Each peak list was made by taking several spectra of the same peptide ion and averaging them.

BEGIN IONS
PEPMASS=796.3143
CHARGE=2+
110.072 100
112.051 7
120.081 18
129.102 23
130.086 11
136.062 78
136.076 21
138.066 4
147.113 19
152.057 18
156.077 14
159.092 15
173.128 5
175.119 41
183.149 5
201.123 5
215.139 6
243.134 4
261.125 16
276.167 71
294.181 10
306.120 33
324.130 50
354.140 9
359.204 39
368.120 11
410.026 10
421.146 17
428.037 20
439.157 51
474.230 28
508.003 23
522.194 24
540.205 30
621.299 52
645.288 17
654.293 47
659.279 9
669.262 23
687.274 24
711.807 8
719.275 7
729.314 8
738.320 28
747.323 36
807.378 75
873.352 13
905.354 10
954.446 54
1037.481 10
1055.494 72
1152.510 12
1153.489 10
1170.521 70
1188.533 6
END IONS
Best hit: ADHDTFWFDT[+79.9663]TR
Confidence: 90%
Runners-up: ADHDTFWFDTT[+79.9663]R, probability 10%
Theoretical neutral mass: 1590.6140 Da; Intensity explained: 73%; Backbone bonds with an ion: 7 of 11; From protein: Phenylalanine--tRNA ligase alpha subunit (pheS, P08312); Position in protein: 153-164; Organism: Escherichia coli; Residues whose order the peaks leave open: A1-H3, F8-T10
Fragment matches for the first candidate: {"110.072": "immonium H", "120.081": "immonium F", "159.092": "immonium W", "175.119": "y1", "276.167": "y2", "306.120": "b3-H2O", "324.130": "b3", "354.140": "int(HDT)", "359.204": "y3-H3PO4", "368.120": "int(DHD)", "421.146": "b4-H2O", "439.157": "b4", "474.230": "y4-H3PO4", "522.194": "b5-H2O", "540.205": "b5", "621.299": "y5-H3PO4", "654.293": "y10-H3PO4^2+", "659.279": "a6", "669.262": "b6-H2O", "687.274": "b6", "711.807": "y11-H3PO4^2+", "719.275": "y5", "747.323": "p-H3PO4^2+", "807.378": "y6-H3PO4", "873.352": "b7", "905.354": "y6", "954.446": "y7-H3PO4", "1055.494": "y8-H3PO4", "1170.521": "y9-H3PO4"}

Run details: The specimen is from Escherichia coli. Fragmented by HCD.